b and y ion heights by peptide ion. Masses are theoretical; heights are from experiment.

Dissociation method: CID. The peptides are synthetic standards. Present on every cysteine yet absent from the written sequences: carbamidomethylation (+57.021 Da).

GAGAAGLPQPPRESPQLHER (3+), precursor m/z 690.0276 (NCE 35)
[257.124,2] "b4"
[328.162,5] "b5"
[341.685,1] "y5 2+"
[385.183,1] "b6"
[390.212,1] "y6 2+"
[433.728,1] "y7 2+"
[441.220,1] "y3"
[498.249,8] "y8 2+"
[498.267,8] "b7"
[554.305,1] "y4"
[576.299,2] "y9 2+"
[595.320,1] "b8"
[624.826,1] "y10 2+"
[645.333,2] "b14 2+"
[673.352,7] "y11 2+"
[723.378,1] "b9"
[737.381,1] "y12 2+"
[779.416,1] "y6"
[785.908,100] "y13 2+"
[814.431,1] "b17 2+"
[820.431,1] "b10"
[842.450,10] "y14 2+"
[866.448,1] "y7"
[870.961,58] "y15 2+"
[882.961,1] "b18 2+"
[906.479,36] "y16 2+"
[917.484,2] "b11"
[941.998,1] "y17 2+"
[947.482,1] "b19 2+"
[970.508,2] "y18 2+"
[995.490,1] "y8"
[1151.592,1] "y9"
[1202.628,1] "b13"
[1289.660,1] "b14"

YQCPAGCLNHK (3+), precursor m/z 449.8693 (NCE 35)
[147.113,3] "y1"
[256.153,1] "y4 2+"
[284.172,1] "y2"
[292.129,26] "b2"
[336.168,3] "y5 2+"
[364.679,4] "y6 2+"
[398.215,5] "y3"
[400.198,5] "y7 2+"
[448.724,1] "y8 2+"
[452.160,1] "b3"
[511.299,5] "y4"
[528.739,100] "y9 2+"
[549.213,3] "b4"
[592.769,13] "y10 2+"
[601.247,5] "b10 2+"
[620.250,1] "b5"
[671.329,2] "y5"
[677.271,1] "b6"
[728.351,6] "y6"
[799.388,1] "y7"
[837.302,1] "b7"
[896.441,1] "y8"
[950.386,1] "b8"

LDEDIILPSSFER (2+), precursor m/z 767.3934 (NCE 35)
[229.118,1] "b2"
[304.162,1] "y2"
[358.161,2] "b3"
[451.230,1] "y3"
[473.188,6] "b4"
[531.303,1] "y9 2+"
[538.262,1] "y4"
[586.272,23] "b5"
[625.294,2] "y5"
[653.338,2] "y11 2+"
[699.356,40] "b6"
[722.347,100] "y6"
[812.440,56] "b7"
[835.431,53] "y7"
[909.493,1] "b8"
[948.515,44] "y8"
[996.525,1] "b9"
[1061.599,3] "y9"
[1083.557,1] "b10"
[1176.626,2] "y10"
[1230.625,1] "b11"
[1305.668,1] "y11"
[1359.668,1] "b12"
[1420.695,1] "y12"

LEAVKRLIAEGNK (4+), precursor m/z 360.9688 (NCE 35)
[131.081,1] "y2 2+"
[147.113,2] "y1"
[159.592,1] "y3 2+"
[224.114,1] "y4 2+"
[233.150,1] "b6 3+"
[243.134,10] "b2"
[259.632,1] "y5 2+"
[261.156,1] "y2"
[270.845,1] "b7 3+"
[271.171,1] "b5 2+"
[308.539,2] "b8 3+"
[314.171,1] "b3"
[316.174,1] "y6 2+"
[318.177,12] "y3"
[332.218,3] "b9 3+"
[343.545,1] "y9 3+"
[349.221,1] "b6 2+"
[375.233,6] "b10 3+"
[376.568,2] "y10 3+"
[400.247,87] "y11 3+"
[405.763,1] "b7 2+"
[413.239,1] "b4"
[432.254,12] "b12 3+"
[443.261,100] "y12 3+"
[447.220,8] "y4"
[450.767,2] "y8 2+"
[462.305,3] "b8 2+"
[497.824,3] "b9 2+"
[514.814,4] "y9 2+"
[518.257,4] "y5"
[541.334,1] "b5"
[562.345,1] "b10 2+"
[564.348,2] "y10 2+"
[590.856,4] "b11 2+"
[631.341,1] "y6"
[664.388,1] "y12 2+"
[697.436,1] "b6"
[744.425,1] "y7"
[810.520,1] "b7"

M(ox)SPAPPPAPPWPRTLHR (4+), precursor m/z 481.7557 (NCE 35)
[175.119,2] "y1"
[213.135,1] "y3 2+"
[228.142,1] "y5 3+"
[235.075,4] "b2"
[260.493,1] "y6 3+"
[312.178,1] "y2"
[322.519,1] "y7 3+"
[332.127,1] "b3"
[387.221,65] "y9 3+"
[390.235,1] "y6 2+"
[403.165,11] "b4"
[425.262,7] "y3"
[443.251,8] "y11 3+"
[475.602,24] "y12 3+"
[483.275,1] "y7 2+"
[500.217,24] "b5"
[507.953,15] "y13 3+"
[526.310,2] "y4"
[580.328,88] "y9 2+"
[583.968,4] "b16 3+"
[597.270,6] "b6"
[615.846,22] "y10 2+"
[664.373,100] "y11 2+"
[682.411,1] "y5"
[694.323,1] "b7"
[699.853,1] "b13 2+"
[712.899,6] "y12 2+"
[750.377,1] "b14 2+"
[761.425,1] "y13 2+"
[765.360,9] "b8"
[779.464,1] "y6"
[796.944,1] "y14 2+"
[806.919,1] "b15 2+"
[845.470,1] "y15 2+"
[862.413,1] "b9"
[875.448,1] "b16 2+"
[888.986,1] "y16 2+"
[965.543,1] "y7"

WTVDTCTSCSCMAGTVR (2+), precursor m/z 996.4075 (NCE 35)
[288.134,3] "b2"
[375.235,10] "y3"
[387.203,4] "b3"
[432.257,67] "y4"
[441.202,4] "y8 2+"
[502.230,21] "b4"
[503.294,69] "y5"
[521.217,1] "y9 2+"
[603.277,8] "b5"
[615.257,3] "y11 2+"
[634.334,31] "y6"
[695.273,2] "y12 2+"
[763.308,7] "b6"
[794.365,56] "y7"
[864.356,14] "b7"
[881.397,77] "y8"
[951.388,18] "b8"
[1041.427,59] "y9"
[1111.418,13] "b9"
[1128.459,100] "y10"
[1198.450,6] "b10"
[1229.507,71] "y11"
[1358.481,7] "b11"
[1389.538,68] "y12"
[1489.521,9] "b12"
[1490.585,57] "y13"
[1560.559,10] "b13"
[1605.612,53] "y14"
[1617.580,4] "b14"
[1704.681,12] "y15"
[1718.628,1] "b15"
[1805.729,1] "y16"
[1817.696,7] "b16"

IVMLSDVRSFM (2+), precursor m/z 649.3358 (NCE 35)
[213.160,19] "b2"
[297.127,5] "y2"
[320.168,1] "y5 2+"
[344.200,28] "b3"
[377.681,1] "y6 2+"
[384.159,5] "y3"
[421.197,1] "y7 2+"
[457.284,23] "b4"
[477.739,1] "y8 2+"
[501.276,8] "b9 2+"
[540.260,31] "y4"
[543.260,58] "y9 2+"
[544.316,12] "b5"
[574.810,30] "b10 2+"
[592.794,7] "y10 2+"
[639.328,23] "y5"
[659.343,6] "b6"
[754.355,36] "y6"
[758.412,15] "b7"
[841.387,100] "y7"
[914.513,27] "b8"
[954.471,49] "y8"
[1001.545,19] "b9"
[1085.512,90] "y9"
[1148.613,27] "b10"
[1184.580,2] "y10"

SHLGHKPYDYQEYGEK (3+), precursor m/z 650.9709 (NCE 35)
[225.098,19] "b2"
[276.155,1] "y2"
[313.145,1] "y5 2+"
[330.682,3] "b6 2+"
[333.177,3] "y3"
[338.182,14] "b3"
[377.174,1] "y6 2+"
[379.209,1] "b7 2+"
[395.204,2] "b4"
[458.706,1] "y7 2+"
[460.741,4] "b8 2+"
[496.240,13] "y4"
[516.219,1] "y8 2+"
[518.254,18] "b9 2+"
[532.263,7] "b5"
[599.786,3] "b10 2+"
[625.283,6] "y5"
[646.278,1] "y10 2+"
[660.358,8] "b6"
[663.815,1] "b11 2+"
[710.325,13] "y11 2+"
[728.336,9] "b12 2+"
[753.341,5] "y6"
[778.854,10] "y12 2+"
[807.365,58] "y13 2+"
[809.868,3] "b13 2+"
[838.379,2] "b14 2+"
[863.907,100] "y14 2+"
[902.900,7] "b15 2+"
[916.405,19] "y7"
[920.474,1] "b8"
[932.437,1] "y15 2+"
[1031.432,11] "y8"
[1035.501,2] "b9"
[1194.495,4] "y9"
[1198.564,1] "b10"
[1291.548,27] "y10"
[1419.643,2] "y11"

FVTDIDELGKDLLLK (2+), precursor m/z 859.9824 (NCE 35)
[247.144,2] "b2"
[260.197,7] "y2"
[348.192,3] "b3"
[373.281,6] "y3"
[393.758,1] "y7 2+"
[450.300,1] "y8 2+"
[463.219,12] "b4"
[486.365,21] "y4"
[514.821,2] "y9 2+"
[572.335,3] "y10 2+"
[576.303,9] "b5"
[601.392,13] "y5"
[617.304,4] "b11 2+"
[628.877,26] "y11 2+"
[673.846,6] "b12 2+"
[686.390,14] "y12 2+"
[691.330,8] "b6"
[729.487,11] "y6"
[730.388,7] "b13 2+"
[736.914,100] "y13 2+"
[786.448,61] "y14 2+"
[786.508,61] "y7"
[786.930,61] "b14 2+"
[820.372,9] "b7"
[899.592,26] "y8"
[933.456,9] "b8"
[990.478,4] "b9"
[1028.635,28] "y9"
[1118.573,2] "b10"
[1143.662,58] "y10"
[1233.600,24] "b11"
[1256.746,16] "y11"
[1346.684,11] "b12"
[1371.773,7] "y12"
[1459.768,19] "b13"
[1472.821,15] "y13"
[1571.889,1] "y14"
[1572.852,15] "b14"

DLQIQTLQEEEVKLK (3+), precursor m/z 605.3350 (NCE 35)
[229.118,6] "b2"
[244.184,1] "y4 2+"
[260.197,1] "y2"
[357.177,7] "b3"
[373.226,1] "y6 2+"
[388.292,1] "y3"
[437.748,1] "y7 2+"
[470.261,4] "b4"
[487.360,1] "y4"
[501.777,2] "y8 2+"
[558.319,2] "y9 2+"
[598.320,1] "b5"
[608.843,1] "y10 2+"
[616.403,1] "y5"
[672.872,31] "y11 2+"
[699.367,1] "b6"
[729.414,76] "y12 2+"
[745.445,1] "y6"
[793.443,100] "y13 2+"
[812.451,1] "b7"
[834.446,1] "b14 2+"
[849.985,1] "y14 2+"
[874.488,1] "y7"
[940.510,1] "b8"
[1002.547,1] "y8"
[1069.552,1] "b9"
[1115.631,1] "y9"
[1198.595,1] "b10"
[1216.678,1] "y10"
[1327.638,1] "b11"
[1426.706,1] "b12"

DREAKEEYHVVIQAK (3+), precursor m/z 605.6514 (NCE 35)
[201.093,3] "b3 2+"
[218.150,6] "y2"
[230.150,1] "y4 2+"
[236.611,1] "b4 2+"
[272.135,4] "b2"
[300.659,2] "b5 2+"
[329.218,10] "y6 2+"
[346.208,8] "y3"
[365.180,4] "b6 2+"
[401.178,6] "b3"
[429.701,3] "b7 2+"
[459.293,24] "y4"
[472.215,11] "b4"
[511.233,15] "b8 2+"
[543.801,9] "y9 2+"
[558.361,94] "y5"
[579.762,78] "b9 2+"
[600.310,1] "b5"
[608.322,3] "y10 2+"
[629.297,68] "b10 2+"
[657.429,100] "y6"
[672.370,6] "y11 2+"
[678.831,69] "b11 2+"
[707.888,8] "y12 2+"
[729.353,22] "b6"
[735.373,56] "b12 2+"
[772.409,11] "y13 2+"
[794.488,31] "y7"
[799.402,65] "b13 2+"
[834.921,63] "b14 2+"
[850.460,2] "y14 2+"
[858.395,40] "b7"
[957.552,9] "y8"
[1021.458,17] "b8"
[1086.594,3] "y9"
[1158.517,1] "b9"
[1215.637,1] "y10"
[1257.586,1] "b10"
[1343.732,1] "y11"
[1356.654,1] "b11"
[1469.738,1] "b12"